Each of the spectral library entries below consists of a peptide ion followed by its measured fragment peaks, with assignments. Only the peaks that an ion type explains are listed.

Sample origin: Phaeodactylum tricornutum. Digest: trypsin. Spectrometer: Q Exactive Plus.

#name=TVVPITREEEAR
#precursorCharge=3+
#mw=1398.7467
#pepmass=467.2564
                   mz    Relative intensity                 label
=================================================================
              102.055                 0.116                 Imm-E
              112.086                 0.057             Imm-R-NH3
              157.108                 0.013                y1-H2O
              158.092                 0.068                y1-NH3
              169.133                 0.074             int VP-CO
              173.127                 1.000                    a2
              175.118                 0.312                    y1
              183.112                 0.043                b2-H2O
              183.148                 0.169             int PI-CO
              187.143                 0.059             int IT-CO
              197.128                 0.075                int VP
              201.122                 0.558                    b2
              211.143                 0.051                int PI
              215.138                 0.035                int IT
              229.129                 0.014                y2-NH3
              246.155                 0.355                    y2
              367.525                 0.116                 y9+++
              375.194                 0.030                    y3
              445.717                 0.098                  y7++
              502.259                 0.103                  y8++
              504.237                 0.033                    y4
              542.276                 0.106              y9-NH3++
              550.785                 0.854                  y9++
              591.308                 0.037             y10-H2O++
              600.319                 0.496                 y10++
              633.285                 0.018                    y5
              726.371                 0.016            int PITREE
              873.398                 0.086                y7-NH3
Reliability: 99%

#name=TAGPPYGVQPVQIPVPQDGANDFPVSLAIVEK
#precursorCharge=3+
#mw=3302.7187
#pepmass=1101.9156
                   mz    Relative intensity                 label
=================================================================
              228.134                 0.115                int VQ
              242.150                 0.064                int QI
              258.144                 0.214                y2-H2O
              266.149                 0.057           int PVS-H2O
              272.161                 0.063               int SLA
              276.154                 0.197                    y2
              284.159                 0.054               int PVS
              325.185                 0.494               int VQP
              341.144                 0.366               int PQD
              358.173                 0.138               int PPY
              375.223                 0.297                    y3
              415.196                 0.065              int GPPY
              438.269                 0.139              int PVQI
              469.201                 0.051             int PQDGA
              488.308                 0.135                    y4
              559.342                 0.195                    y5
              581.366                 0.118            int PVSLAI
              583.242                 0.131            int PQDGAN
              587.280                 0.142                    b6
              634.391                 0.055            int PVQIPV
              642.322                 0.362            int PPYGVQ
              644.302                 0.067                    b7
              672.422                 0.051                    y6
              725.354                 0.139                b8-H2O
              743.367                 0.280                    b8
              759.452                 0.188                    y7
              853.419                 0.198                b9-H2O
              854.409                 0.068                b9-NH3
              871.426                 0.632                    b9
              891.449                 0.061             y17-H2O++
              891.947                 0.176             y17-NH3++
              900.459                 1.000                 y17++
              955.584                 0.660                    y9
             1050.527                 0.056               b11-NH3
             1067.548                 0.233                   b11
             1178.586                 0.190               b12-NH3
             1195.604                 0.337                   b12
             1217.664                 0.188                   y11
             1272.652                 0.056             y24-NH3++
             1290.680                 0.060               b13-H2O
             1308.688                 0.402                   b13
             1331.712                 0.192                   y12
             1332.706                 0.195           y12 isotope
             1459.772                 0.178                   y14
             1504.815                 0.122                   b15
             1574.817                 0.260                   y15
             1782.885                 0.057               y17-NH3
             1799.903                 0.513                   y17
             1996.045                 0.150                   y19
Reliability: 99%

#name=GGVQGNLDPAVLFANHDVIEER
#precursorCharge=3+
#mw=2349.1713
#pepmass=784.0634
                   mz    Relative intensity                 label
=================================================================
              175.119                 0.508                    y1
              186.123                 0.232                    a3
              214.118                 0.927                    b3
              268.165                 0.721               int PAV
              284.124                 0.437               int DPA
              285.156                 0.115               int GVQ
              300.129                 0.152               int QGN
              304.161                 0.539                    y2
              326.170                 0.790               int LDP
              342.176                 0.102                    b4
              381.249                 0.272              int PAVL
              383.195                 0.232              int DPAV
              433.204                 0.164                    y3
              546.288                 0.186                    y4
              615.299                 0.174                 y10++
              615.802                 0.184         y10++ isotope
              645.357                 0.420                    y5
              671.840                 0.228                 y11++
              721.373                 0.209                 y12++
              760.382                 0.365                    y6
              778.381                 0.099           prec-NH3+++
              796.911                 0.123             y14-NH3++
              805.421                 0.834                 y14++
              805.920                 0.992         y14++ isotope
              897.439                 0.331                    y7
             1005.007                 0.102                 y18++
             1011.487                 0.462                    y8
             1082.525                 0.735                    y9
             1229.592                 1.000                   y10
             1342.672                 0.883                   y11
             1441.736                 0.224                   y12
             1512.781                 0.105                   y13
             1609.834                 0.310                   y14
             1610.833                 0.361           y14 isotope
Reliability: 99%